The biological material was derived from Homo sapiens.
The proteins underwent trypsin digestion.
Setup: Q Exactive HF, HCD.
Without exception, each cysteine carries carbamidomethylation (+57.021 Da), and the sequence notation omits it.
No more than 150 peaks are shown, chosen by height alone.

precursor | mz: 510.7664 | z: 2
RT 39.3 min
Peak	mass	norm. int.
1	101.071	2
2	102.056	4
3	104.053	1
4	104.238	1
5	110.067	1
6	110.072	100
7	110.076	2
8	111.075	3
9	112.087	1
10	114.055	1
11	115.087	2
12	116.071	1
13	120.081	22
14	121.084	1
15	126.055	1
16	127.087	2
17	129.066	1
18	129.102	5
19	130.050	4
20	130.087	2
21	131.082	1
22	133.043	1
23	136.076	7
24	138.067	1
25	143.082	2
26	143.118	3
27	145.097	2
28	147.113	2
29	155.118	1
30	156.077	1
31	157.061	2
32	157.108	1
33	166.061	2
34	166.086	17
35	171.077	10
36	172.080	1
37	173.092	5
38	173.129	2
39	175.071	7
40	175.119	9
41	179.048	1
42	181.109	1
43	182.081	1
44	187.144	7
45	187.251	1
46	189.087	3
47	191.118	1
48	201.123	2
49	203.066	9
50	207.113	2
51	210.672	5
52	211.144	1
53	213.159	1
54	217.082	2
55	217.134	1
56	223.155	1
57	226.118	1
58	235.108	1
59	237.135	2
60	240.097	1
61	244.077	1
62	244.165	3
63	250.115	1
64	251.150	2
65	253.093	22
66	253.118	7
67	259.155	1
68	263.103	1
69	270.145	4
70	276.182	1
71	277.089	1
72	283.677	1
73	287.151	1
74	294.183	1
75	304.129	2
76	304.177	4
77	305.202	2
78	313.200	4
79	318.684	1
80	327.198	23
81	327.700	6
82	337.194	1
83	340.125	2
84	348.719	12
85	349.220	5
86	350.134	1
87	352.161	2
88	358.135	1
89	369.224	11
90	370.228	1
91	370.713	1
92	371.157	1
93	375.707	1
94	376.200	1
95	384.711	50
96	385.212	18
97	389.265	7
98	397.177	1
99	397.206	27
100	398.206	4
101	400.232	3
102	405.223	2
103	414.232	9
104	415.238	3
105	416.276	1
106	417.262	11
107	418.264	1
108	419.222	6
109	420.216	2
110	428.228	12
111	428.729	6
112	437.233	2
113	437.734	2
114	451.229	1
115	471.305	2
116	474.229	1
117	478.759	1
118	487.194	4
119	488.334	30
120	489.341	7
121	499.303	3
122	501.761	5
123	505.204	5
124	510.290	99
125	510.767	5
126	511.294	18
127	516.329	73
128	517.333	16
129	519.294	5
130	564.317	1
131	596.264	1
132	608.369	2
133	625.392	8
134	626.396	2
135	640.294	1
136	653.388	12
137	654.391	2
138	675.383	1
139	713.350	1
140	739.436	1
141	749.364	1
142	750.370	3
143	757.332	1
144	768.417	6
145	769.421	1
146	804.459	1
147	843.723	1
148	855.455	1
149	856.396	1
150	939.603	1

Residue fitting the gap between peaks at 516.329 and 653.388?
Gap: 137.059 | Match: histidine (H) | Residue mass: 137.059

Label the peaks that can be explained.
y1 at 166.086 | y2 at 253.118 | y4 at 505.204 | b2 at 304.177 | b3 at 417.262 | b4 at 516.329 | b5 at 653.388 | b5++ at 327.198 | b6 at 768.417 | b6++ at 384.711 | b7 at 855.455 | b7++ at 428.228 | y2-H2O at 235.108 | y3-H2O at 350.134 | y4-H2O at 487.194 | b2-NH3 at 287.151 | b3-NH3 at 400.232 | b4-NH3 at 499.303 | b5-NH3++ at 318.684 | b6-H2O++ at 375.707 | b6-NH3++ at 376.200 | b7-H2O++ at 419.222 | a2 at 276.182 | a3 at 389.265 | a4 at 488.334 | a5 at 625.392 | parent-H2O++ at 501.761 | parent++ at 510.767 | int(DS-CO) at 175.071 | int(DS) at 203.066 | int(LV) at 213.159 | int(VH) at 237.135 | int(HD) at 253.093 | int(HDS) at 340.125 | int(VHD) at 352.161 | H immonium at 110.072 | R-NH3 immonium at 112.087 | F immonium at 120.081 | H immonium M+1 at 111.075 | F immonium M+1 at 121.084 | b5++ M+1 at 327.700 | b6++ M+1 at 385.212 | b3 M+1 at 418.264 | b7++ M+1 at 428.729 | a4 M+1 at 489.341 | b4 M+1 at 517.333 | a5 M+1 at 626.396 | b5 M+1 at 654.391 | b6 M+1 at 769.421

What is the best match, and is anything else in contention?
  RFLVHDSF (0.98)

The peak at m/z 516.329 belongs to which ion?
m/z 516.329 = b4; the first 4 residues (RFLV), charge 1+.

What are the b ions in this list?
b2, b3, b4, b5, b6 and b7.